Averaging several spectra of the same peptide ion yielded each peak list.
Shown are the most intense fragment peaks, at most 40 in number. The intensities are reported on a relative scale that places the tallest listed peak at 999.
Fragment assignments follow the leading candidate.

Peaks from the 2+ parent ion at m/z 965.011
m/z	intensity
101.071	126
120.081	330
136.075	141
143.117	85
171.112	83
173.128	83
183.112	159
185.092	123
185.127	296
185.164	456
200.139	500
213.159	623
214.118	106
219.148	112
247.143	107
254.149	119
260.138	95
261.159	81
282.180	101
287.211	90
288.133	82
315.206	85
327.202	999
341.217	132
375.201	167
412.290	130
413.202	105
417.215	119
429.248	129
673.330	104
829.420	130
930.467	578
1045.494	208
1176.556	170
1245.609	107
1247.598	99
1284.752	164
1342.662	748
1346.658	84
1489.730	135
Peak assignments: {"imm. F": 120.081, "internal-PS": 185.092, "y(1)": 185.127, "a(2)": 185.164, "b(2)": 213.159, "internal-IF": 261.159, "b(3)": 327.202, "internal-LNI": 341.217, "internal-NIF": 375.201, "internal-PSID": 413.202, "y(6)": 673.330, "y(8)": 829.420, "y(9)": 930.467, "y(10)": 1045.494, "y(12)": 1245.609, "y(13)": 1342.662, "y(14)": 1489.730}
ID: VLNIFPSIDTGVC(+57.02)AASVR(+10.01) - almost certain, 99%
Modified residues: carbamidomethylation on C13 and a heavy SILAC label on R18
Molecular formula: C78[13C]6H139N19[15N]4O26S
Calculated mass: 1928.0065 Da
Explained intensity: 64%
Bond coverage: 10 of 17
From protein: Thiol peroxidase (tpx, P0A862)
Protein positions: 49-66
Residues the ladder does not order: V1-L2, S7-I8, G11-V12, C13-V17

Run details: The sample was prepared from Escherichia coli. Method used for fragmentation: HCD.